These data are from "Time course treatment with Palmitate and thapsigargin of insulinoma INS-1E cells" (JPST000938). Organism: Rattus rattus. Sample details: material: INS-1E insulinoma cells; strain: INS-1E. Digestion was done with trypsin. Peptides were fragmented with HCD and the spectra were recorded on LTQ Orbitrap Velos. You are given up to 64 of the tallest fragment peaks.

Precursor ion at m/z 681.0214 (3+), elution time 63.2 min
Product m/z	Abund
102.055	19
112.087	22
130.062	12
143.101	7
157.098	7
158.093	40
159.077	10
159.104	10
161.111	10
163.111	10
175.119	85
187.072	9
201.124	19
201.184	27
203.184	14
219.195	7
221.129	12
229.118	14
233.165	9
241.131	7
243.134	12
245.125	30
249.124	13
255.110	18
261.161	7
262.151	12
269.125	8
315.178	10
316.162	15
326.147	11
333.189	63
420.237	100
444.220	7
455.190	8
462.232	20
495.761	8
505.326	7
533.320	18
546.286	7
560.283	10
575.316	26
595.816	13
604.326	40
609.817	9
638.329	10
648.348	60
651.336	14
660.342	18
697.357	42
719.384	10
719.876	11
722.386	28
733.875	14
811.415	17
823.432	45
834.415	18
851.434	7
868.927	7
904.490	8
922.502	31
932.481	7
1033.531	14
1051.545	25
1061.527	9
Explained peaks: {"102.055": "E immonium", "112.087": "R-NH3 immonium", "158.093": "y1-NH3+", "159.077": "int(AS)", "175.119": "y1+", "187.072": "int(DA)", "201.124": "int(VT)", "221.129": "int(TF-CO)", "229.118": "int(LD)", "233.165": "int(FL-CO)", "243.134": "int(LE)", "245.125": "y2-NH3+", "249.124": "int(TF)", "261.161": "int(FL)", "262.151": "y2+", "315.178": "y3-H2O+", "316.162": "y3-NH3+", "333.189": "y3+", "420.237": "b1+", "444.220": "y4-H2O+", "462.232": "y4+", "495.761": "b6++", "505.326": "a2+", "533.320": "b2+", "560.283": "b7++", "575.316": "y5+", "595.816": "y10-NH3++", "604.326": "y10++", "609.817": "b8++", "648.348": "b3+", "651.336": "b9-H2O++", "660.342": "b9++", "697.357": "y12++", "719.384": "b4+", "722.386": "y6+", "733.875": "b10++", "811.415": "y14++", "823.432": "y7+", "834.415": "b5+", "904.490": "y8-H2O+", "922.502": "y8+", "1033.531": "y9-H2O+", "1051.545": "y9+"}
Match: [iTRAQ8plex]-DLDADREVTFLEASR
Confidence in the match: high
Formula: C80[13C]7H141N24[15N]O31; Mass error: -0.3 ppm; Explained intensity: 83%; Bonds covered: 14 of 14; Source protein: Ras-related protein Rab-4A (Rab4a, P05714); Order not shown by the fragments: none